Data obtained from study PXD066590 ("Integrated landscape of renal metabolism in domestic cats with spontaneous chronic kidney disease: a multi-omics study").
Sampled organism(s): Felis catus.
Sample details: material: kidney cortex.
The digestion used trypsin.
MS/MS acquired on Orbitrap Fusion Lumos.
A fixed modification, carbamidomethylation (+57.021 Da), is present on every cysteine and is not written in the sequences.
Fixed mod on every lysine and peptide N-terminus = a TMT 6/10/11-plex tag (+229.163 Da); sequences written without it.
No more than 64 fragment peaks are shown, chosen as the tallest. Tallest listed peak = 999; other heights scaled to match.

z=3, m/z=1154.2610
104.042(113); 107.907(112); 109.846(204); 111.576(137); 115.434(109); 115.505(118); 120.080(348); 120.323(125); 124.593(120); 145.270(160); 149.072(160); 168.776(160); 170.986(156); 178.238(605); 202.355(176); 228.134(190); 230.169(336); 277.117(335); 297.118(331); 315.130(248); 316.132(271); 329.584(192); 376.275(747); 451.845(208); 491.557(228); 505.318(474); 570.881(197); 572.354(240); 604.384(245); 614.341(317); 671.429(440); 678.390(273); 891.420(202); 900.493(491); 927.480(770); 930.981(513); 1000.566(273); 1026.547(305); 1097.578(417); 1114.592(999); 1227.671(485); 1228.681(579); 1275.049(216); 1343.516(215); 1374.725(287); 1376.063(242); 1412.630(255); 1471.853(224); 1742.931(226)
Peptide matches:
  AGLTVNDVDIFEINEAFASQAVYCVEK (very likely, 90%)
Error: -0.8 ppm
Explained intensity: 56%
Bonds covered: 12 of 26
Protein match: Acetyl-CoA acyltransferase 1 (ACAA1, A0ABI7WP67)
Position in protein: 334-360
Residues the ladder does not order: A1-T4, N6-D7, V8-D9, E12-Q20, Y23-C24
Ion assignments:
b9 1114.59
y5 927.48
y1 376.28
b10+i 1228.68
b7 900.49
b10 1227.67
y2 505.32
b5 671.43
y7 1097.58
imm(F) 120.08
tag ion 230.17
int. FE 277.12
int. NEA-H2O 297.12
y6 1026.55
b11 1374.73
int. NEA 315.13
y3 604.38
b4 572.35
int. IN 228.13